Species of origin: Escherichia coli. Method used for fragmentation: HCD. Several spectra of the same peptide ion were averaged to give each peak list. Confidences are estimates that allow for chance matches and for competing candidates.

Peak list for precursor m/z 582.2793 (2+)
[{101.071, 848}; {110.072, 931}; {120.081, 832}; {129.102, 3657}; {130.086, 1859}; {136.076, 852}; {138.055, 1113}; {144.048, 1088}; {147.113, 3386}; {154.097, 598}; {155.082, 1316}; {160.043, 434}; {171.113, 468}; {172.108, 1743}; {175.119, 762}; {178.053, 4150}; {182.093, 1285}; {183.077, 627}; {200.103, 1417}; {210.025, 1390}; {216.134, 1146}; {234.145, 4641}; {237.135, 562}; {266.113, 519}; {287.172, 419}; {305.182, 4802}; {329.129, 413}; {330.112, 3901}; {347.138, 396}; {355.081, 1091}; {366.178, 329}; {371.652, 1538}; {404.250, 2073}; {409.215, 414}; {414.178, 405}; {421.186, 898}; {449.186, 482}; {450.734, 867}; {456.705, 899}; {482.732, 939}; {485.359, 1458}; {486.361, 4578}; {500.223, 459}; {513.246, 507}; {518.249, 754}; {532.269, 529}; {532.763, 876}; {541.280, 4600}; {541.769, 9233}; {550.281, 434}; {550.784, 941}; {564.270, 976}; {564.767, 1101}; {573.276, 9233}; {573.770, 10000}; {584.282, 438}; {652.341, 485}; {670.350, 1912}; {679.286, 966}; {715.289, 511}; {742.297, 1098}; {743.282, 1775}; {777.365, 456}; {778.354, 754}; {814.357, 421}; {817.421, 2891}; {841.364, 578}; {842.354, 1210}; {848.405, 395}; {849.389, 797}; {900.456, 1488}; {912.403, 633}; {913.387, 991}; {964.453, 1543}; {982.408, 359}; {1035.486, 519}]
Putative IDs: {"QAM[Oxidation]FEHVASK": "high"}
Modified residues: oxidation on M3; Explained intensity: 64%; Stretches of unproven order: E5-H6
Fragment assignments: 101.071 a1 | 110.072 immonium H | 120.081 immonium F | 129.102 y1-18 | 130.086 y1-17 | 147.113 y1 | 171.113 int(VA) | 172.108 a2 | 182.093 b2-18 | 183.077 b2-17 | 200.103 b2 | 216.134 y2-18 | 234.145 y2 | 237.135 int(HV) | 287.172 y3-18 | 305.182 y3 | 329.129 b3-18 | 330.112 b3-17 | 347.138 b3 | 366.178 int(EHV) | 371.652 b6-18^2 | 404.250 y4 | 409.215 y7^2 | 414.178 int(FEH) | 421.186 b7-18^2 | 450.734 y8-64^2 | 456.705 b8-18^2 | 482.732 y8^2 | 500.223 b9-18^2 | 513.246 int(FEHV) | 518.249 y9^2 | 550.281 precursor-64^2 | 573.276 precursor-18^2 | 573.770 precursor-17^2 | 652.341 y6-18 | 670.350 y6 | 742.297 b6-18 | 743.282 b6-17 | 817.421 y7 | 841.364 b7-18 | 842.354 b7-17 | 900.456 y8-64 | 912.403 b8-18 | 913.387 b8-17 | 964.453 y8 | 1035.486 y9